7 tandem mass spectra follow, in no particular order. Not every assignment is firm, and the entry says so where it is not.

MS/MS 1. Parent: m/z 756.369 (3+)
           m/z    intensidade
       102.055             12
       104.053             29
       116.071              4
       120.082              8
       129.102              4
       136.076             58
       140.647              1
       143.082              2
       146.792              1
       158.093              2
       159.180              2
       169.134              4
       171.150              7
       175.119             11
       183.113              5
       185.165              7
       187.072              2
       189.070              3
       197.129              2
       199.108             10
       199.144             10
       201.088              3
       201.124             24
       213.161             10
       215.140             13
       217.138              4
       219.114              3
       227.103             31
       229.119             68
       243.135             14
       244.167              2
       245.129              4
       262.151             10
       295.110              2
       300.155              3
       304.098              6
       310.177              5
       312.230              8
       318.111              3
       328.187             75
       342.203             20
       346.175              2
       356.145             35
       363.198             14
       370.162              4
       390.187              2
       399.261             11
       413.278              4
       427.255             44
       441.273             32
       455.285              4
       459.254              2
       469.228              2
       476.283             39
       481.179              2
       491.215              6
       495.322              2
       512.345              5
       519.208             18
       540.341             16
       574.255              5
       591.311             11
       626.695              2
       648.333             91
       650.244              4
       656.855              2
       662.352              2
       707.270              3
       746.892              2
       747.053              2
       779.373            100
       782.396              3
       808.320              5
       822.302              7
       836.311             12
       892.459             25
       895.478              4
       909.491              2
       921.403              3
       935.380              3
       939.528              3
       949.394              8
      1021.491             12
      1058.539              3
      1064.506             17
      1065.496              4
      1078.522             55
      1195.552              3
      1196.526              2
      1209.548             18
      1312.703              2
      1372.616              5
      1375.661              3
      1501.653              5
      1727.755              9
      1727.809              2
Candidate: unassigned

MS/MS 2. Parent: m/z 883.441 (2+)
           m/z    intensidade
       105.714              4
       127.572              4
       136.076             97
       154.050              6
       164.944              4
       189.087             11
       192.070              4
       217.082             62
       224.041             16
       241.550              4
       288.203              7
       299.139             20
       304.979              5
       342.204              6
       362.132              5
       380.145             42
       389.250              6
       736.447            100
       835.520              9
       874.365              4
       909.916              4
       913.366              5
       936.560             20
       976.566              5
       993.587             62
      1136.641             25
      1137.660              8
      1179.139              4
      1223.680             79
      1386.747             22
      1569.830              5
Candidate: SEYYSE[Methyl]GTVPLHTLR
Estimated confidence: 90%
Other possibilities: none found
Modified residues: methylation on E6; Elemental formula: C79H120N20O26; Cleavages seen: 10 of 14; Order taken from the database: S1-E2, P10-H12, L14-R15
Assignments: 736.447 = y6; 136.076 = imm Y; 1223.680 = y11; 993.587 = y9; 217.082 = b2; 380.145 = b3; 1136.641 = y10; 1386.747 = y12; 936.560 = y8; 189.087 = a2; 835.520 = y7; 288.203 = y2; 389.250 = y3; 913.366 = b8-H2O; 976.566 = y9-NH3; 362.132 = b3-H2O

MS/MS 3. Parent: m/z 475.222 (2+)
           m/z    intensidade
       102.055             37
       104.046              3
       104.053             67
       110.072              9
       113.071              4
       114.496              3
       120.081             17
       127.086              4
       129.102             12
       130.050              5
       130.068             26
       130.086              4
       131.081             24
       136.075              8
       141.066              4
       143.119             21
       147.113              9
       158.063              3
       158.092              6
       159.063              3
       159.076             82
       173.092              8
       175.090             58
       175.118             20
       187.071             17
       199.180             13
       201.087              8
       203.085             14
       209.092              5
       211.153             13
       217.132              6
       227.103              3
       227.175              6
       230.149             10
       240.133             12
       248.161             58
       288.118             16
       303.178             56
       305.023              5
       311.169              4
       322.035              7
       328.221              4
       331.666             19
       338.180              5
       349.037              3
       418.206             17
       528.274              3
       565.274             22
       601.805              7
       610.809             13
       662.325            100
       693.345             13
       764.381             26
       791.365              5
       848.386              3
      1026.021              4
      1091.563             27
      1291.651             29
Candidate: TGEPFD[Methyl]NR
Estimated confidence: 45%
Other possibilities: none found
Assignments: 662.325 = y5; 159.076 = b2; 102.055 = imm E; 131.081 = a2; 565.274 = y4; 175.118 = y1; 331.666 = y5²⁺; 120.081 = imm F; 418.206 = y3; 288.118 = b3; 158.092 = y1-NH3; 791.365 = y6; 141.066 = b2-H2O; 848.386 = y7

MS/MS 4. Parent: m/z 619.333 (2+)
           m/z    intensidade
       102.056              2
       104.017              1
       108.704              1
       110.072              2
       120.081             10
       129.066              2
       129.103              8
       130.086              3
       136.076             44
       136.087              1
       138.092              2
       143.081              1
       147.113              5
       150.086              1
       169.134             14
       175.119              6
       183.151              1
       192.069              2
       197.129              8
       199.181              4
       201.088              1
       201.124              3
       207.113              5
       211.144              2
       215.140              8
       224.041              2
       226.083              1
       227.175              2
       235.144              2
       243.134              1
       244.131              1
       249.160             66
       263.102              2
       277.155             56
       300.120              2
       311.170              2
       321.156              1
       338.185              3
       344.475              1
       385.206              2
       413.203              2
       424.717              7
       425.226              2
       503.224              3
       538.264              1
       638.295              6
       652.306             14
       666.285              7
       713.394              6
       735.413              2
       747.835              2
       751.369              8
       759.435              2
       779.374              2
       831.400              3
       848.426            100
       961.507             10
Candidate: YLIPVNGE[Methyl]YR
Estimated confidence: 90%
Other possibilities: none found
Modified residues: methylation on E8; Elemental formula: C58H88N14O16; Cleavages seen: 7 of 9; Order taken from the database: Y1-L2, G7-E8
Assignments: 848.426 = y7; 249.160 = a2; 277.155 = b2; 136.076 = imm Y; 169.134 = internal PV-CO; 652.306 = y5; 961.507 = y8; 197.129 = internal PV; 751.369 = y6; 424.717 = y7²⁺; 175.119 = y1; 199.181 = internal LI-CO; 831.400 = y7-NH3; 338.185 = y2; 211.144 = internal IP; 227.175 = internal LI; 311.170 = internal PVN; 321.156 = y2-NH3; 201.088 = internal GE[Methyl]; 183.151 = internal IP-CO; 538.264 = y4

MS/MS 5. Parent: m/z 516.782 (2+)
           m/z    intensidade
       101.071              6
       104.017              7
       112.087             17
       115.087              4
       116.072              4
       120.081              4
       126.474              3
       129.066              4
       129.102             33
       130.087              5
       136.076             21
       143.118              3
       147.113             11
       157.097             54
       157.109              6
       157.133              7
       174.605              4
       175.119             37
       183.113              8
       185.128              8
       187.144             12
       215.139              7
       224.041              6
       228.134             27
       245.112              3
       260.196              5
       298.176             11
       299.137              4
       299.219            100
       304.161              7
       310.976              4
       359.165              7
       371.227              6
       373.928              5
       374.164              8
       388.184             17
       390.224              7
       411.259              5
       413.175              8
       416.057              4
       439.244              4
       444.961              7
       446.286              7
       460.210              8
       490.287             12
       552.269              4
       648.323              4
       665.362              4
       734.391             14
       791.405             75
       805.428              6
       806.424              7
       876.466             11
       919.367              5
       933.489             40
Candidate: VGAATE[Methyl]TELK
Estimated confidence: 85%
Other possibilities: none found
Modified residues: methylation on E6; Elemental formula: C44H77N11O17; Cleavages seen: 7 of 9; Order taken from the database: T5-E6, T7-E8
Assignments: 157.097 = b2; 933.489 = y9; 129.102 = a2; 228.134 = b3; 734.391 = y6; 490.287 = y4; 147.113 = y1; 876.466 = y8; 805.428 = y7; 371.227 = y3-H2O; 260.196 = y2; 130.087 = y1-NH3

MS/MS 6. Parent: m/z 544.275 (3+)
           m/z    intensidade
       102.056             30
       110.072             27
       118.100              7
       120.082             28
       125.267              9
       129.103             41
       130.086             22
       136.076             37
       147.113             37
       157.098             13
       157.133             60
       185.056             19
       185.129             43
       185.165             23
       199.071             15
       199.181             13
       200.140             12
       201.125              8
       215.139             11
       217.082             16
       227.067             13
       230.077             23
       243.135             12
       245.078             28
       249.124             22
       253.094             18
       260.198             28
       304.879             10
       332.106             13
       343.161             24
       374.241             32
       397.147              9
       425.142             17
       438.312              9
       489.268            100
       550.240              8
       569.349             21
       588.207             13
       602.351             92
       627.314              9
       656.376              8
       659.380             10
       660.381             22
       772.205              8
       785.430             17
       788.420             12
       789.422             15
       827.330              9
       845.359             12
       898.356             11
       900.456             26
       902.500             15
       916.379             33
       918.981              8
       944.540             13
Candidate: VGDDHYGTAILN[Deamidated]NLK
Estimated confidence: 90%
Other possibilities: VGDDHYGTAILNN[Deamidated]LK, 10%
The peaks do not settle the modification site.
Modified residues: deamidation on N12; Elemental formula: C71H111N19O25; Cleavages seen: 8 of 14; Order taken from the database: V1-G2, D3-Y6, G7-A9
Assignments, assuming the first: 489.268 = y4; 602.351 = y5; 157.133 = internal AI-CO; 185.129 = internal AI; 129.103 = a2; 136.076 = imm Y; 147.113 = y1; 916.379 = b9; 374.241 = y3; 260.198 = y2; 110.072 = imm H; 343.161 = internal LN[Deamidated]N; 230.077 = internal N[Deamidated]N; 130.086 = y1-NH3; 253.094 = internal DH; 425.142 = internal GDDH; 157.098 = b2; 944.540 = y9; 827.330 = b8-H2O

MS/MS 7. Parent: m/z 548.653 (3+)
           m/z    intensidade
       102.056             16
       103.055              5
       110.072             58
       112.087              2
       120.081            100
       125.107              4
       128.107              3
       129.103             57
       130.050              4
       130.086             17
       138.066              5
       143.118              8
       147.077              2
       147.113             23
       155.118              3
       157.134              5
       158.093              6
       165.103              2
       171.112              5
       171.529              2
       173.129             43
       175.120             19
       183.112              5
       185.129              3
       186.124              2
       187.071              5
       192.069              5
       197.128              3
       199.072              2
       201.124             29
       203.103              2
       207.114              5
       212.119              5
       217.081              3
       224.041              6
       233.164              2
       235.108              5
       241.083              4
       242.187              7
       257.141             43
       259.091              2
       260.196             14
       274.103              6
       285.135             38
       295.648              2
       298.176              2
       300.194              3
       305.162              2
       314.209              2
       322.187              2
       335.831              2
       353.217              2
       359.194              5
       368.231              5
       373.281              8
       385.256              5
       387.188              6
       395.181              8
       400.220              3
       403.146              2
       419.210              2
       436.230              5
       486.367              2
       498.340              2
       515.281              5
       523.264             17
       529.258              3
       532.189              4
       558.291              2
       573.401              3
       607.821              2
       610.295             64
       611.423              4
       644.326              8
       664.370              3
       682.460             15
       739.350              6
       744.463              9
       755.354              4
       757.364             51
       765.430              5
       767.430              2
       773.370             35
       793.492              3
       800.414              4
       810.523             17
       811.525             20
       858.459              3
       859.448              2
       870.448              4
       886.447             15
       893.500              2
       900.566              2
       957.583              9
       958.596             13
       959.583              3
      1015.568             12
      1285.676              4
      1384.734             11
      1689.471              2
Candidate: LSEGIKN[Deamidated]GVGNSILIK isolated at M+1
Estimated confidence: 90%
Other possibilities: none found
Modified residues: deamidation on N7; Elemental formula: C72H127N19O24; Cleavages seen: 12 of 15; Order taken from the database: E3-G4, I5-K6, G10-N11
Assignments: 129.103 = y1-H2O; 173.129 = a2; 201.124 = b2; 147.113 = y1; 130.086 = y1-NH3; 102.056 = imm E; 260.196 = y2; 1015.568 = y10; 744.463 = y7; 373.281 = y3; 242.187 = y2-H2O; 387.188 = b4; 183.112 = b2-H2O; 765.430 = y15²⁺; 359.194 = a4; 800.414 = b8; 573.401 = y5; 900.566 = y9; 486.367 = y4

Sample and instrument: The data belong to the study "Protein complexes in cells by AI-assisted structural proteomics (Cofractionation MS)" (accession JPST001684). This one is from Bacillus subtilis subsp. subtilis str. 168. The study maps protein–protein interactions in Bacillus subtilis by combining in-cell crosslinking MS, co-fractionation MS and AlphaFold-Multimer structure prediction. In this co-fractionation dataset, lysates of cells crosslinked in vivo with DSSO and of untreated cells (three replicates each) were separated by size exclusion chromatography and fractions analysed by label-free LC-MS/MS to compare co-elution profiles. Digestion of the proteins employed trypsin. The instrument in this experiment was Q Exactive.